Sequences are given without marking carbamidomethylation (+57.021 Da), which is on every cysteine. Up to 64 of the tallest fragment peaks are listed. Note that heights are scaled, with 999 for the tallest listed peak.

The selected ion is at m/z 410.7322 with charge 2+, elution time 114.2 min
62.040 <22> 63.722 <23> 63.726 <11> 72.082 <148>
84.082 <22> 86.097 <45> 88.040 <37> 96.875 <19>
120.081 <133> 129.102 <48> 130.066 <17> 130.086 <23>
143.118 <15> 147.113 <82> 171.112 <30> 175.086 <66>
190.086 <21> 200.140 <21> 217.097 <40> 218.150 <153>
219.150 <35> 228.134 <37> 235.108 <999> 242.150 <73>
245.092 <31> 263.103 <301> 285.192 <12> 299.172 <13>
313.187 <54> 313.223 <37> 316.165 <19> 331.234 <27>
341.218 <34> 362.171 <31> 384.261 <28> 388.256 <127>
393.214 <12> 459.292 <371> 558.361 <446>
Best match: DFVAGLAK (very strong, 99%)
Chemical formula: C38H61N9O11; Theoretical neutral mass: 819.4491 Da; Intensity explained: 91%; Bonds covered: 6 of 7; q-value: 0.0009; Measured neutral mass: 819.450 Da; Stretches of unproven order: D1-F2
Labelled peaks:
147.113: y1
218.150: y2
331.234: y3
388.256: y4
459.292: y5
558.361: y6
263.103: b2
362.171: b3
129.102: y1-H2O
130.086: y1-NH3
200.140: y2-H2O
313.223: y3-H2O
245.092: b2-H2O
88.040: a1
235.108: a2
143.118: internal VA-CO
171.112: internal VA
228.134: internal VAG
242.150: internal AGL
313.187: internal AGLA
341.218: internal VAGL
72.082: immonium V
84.082: immonium K-NH3
86.097: immonium L/I
120.081: immonium F

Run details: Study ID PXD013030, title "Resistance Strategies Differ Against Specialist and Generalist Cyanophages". Sample conditions: organism: Synechococcus; treatment: cyanophage infection. The peptides result from digestion with trypsin. Setup: Q Exactive, HCD.